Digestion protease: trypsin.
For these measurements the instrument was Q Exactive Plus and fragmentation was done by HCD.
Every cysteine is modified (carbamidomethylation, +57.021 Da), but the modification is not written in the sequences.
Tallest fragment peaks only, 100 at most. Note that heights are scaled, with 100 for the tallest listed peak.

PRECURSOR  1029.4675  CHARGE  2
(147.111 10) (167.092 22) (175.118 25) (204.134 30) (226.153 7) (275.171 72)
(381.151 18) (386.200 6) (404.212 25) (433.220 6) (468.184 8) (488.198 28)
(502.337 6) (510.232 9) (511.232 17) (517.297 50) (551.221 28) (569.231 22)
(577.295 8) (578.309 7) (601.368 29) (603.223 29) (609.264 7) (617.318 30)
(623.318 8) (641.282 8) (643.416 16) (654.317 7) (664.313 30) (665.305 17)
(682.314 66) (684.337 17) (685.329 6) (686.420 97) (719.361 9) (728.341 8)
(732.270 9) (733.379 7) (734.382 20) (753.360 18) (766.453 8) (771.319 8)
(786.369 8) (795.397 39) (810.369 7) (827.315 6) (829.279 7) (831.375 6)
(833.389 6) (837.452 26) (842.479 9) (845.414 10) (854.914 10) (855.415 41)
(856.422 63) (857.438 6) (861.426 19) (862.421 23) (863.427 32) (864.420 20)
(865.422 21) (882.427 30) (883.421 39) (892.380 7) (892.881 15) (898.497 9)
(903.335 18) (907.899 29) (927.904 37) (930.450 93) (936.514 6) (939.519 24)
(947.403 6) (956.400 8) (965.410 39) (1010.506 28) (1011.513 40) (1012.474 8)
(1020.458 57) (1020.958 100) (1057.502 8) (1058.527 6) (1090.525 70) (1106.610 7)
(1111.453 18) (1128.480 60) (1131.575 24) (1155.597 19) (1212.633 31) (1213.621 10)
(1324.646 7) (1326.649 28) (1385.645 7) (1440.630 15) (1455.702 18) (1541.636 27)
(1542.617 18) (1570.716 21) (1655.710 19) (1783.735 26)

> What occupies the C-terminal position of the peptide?
Lysine (K).

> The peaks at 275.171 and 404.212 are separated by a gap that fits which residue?
They sit 129.041 apart, and that matches glutamate (E) (residue mass 129.043).

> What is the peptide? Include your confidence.
KDEDDENGPKPNSDLEAGK (99%)

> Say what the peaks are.
* 147.111 = y1
* 204.134 = y2
* 226.153 = PK internal
* 275.171 = y3
* 386.200 = y4-H2O
* 404.212 = y4
* 488.198 = b4
* 517.297 = y5
* 578.309 = y11++
* 603.223 = b5
* 719.361 = y7
* 732.270 = b6
* 771.319 = b14++
* 829.279 = b7-NH3
* 833.389 = y8
* 892.380 = b16++
* 903.335 = b8
* 907.899 = y17++
* 927.904 = b17++
* 930.450 = y9
* 947.403 = b18-H2O++
* 956.400 = b18++
* 965.410 = y18++
* 1020.458 = precursor-H2O++
* 1020.958 = precursor-NH3++
* 1058.527 = y10
* 1111.453 = b10-NH3
* 1128.480 = b10
* 1155.597 = y11
* 1212.633 = y12
* 1326.649 = y13
* 1455.702 = y14
* 1541.636 = b14
* 1570.716 = y15
* 1783.735 = b16

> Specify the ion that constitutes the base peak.
m/z 1020.958 is due to precursor-NH3++, that is, the whole peptide after loss of ammonia.

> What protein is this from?
Sodium channel protein type 2 subunit alpha (Scn2a, B1AWN6), residues 42 to 60.

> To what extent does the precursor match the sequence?
The expected m/z is 1029.4665, making the error +0.9 ppm.